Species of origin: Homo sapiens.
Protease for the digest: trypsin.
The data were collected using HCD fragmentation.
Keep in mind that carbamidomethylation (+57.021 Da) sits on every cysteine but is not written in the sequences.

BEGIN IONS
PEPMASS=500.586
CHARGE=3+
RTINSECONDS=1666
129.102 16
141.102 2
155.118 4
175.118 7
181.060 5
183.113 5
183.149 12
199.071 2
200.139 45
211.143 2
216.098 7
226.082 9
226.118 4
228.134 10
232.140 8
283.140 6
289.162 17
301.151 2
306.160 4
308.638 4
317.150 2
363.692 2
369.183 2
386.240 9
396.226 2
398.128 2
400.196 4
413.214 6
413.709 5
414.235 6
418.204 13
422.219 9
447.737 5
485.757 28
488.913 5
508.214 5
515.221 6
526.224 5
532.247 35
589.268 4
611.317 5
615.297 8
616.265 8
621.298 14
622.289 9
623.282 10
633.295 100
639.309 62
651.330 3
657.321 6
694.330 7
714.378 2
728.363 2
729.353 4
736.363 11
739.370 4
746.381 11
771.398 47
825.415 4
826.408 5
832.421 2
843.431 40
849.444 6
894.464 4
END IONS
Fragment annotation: {"175.118": "y1 +R", "289.162": "y2 +N", "418.204": "y3 +E", "532.247": "y4 +N", "633.295": "y5 +T", "317.150": "y5(2+)", "746.381": "y6 +I", "843.431": "y7 +P", "422.219": "y7(2+)", "657.321": "b6", "400.196": "y3-H2O", "515.221": "y4-NH3", "616.265": "y5-NH3", "308.638": "y5-NH3(2+)", "728.363": "y6-H2O", "729.353": "y6-NH3", "825.415": "y7-H2O", "826.408": "y7-NH3", "413.214": "y7-H2O(2+)", "413.709": "y7-NH3(2+)", "226.082": "b2-H2O", "398.128": "b4-H2O", "526.224": "b5-H2O", "639.309": "b6-H2O", "736.363": "b7-H2O", "849.444": "b8-H2O", "216.098": "a2", "183.149": "internal IP-CO", "211.143": "internal IP", "301.151": "internal GDK", "414.235": "internal GDKI"}
Putative peptide: ENGDKIPITNENR, secure, 99%
Modified residues: none
Backbone bonds with an ion: 7 of 12
From protein: Ubiquitin-protein ligase E3A (UBE3A, Q05086)
Location: 698-710
Species: Homo sapiens
Stretches of unproven order: E1-I6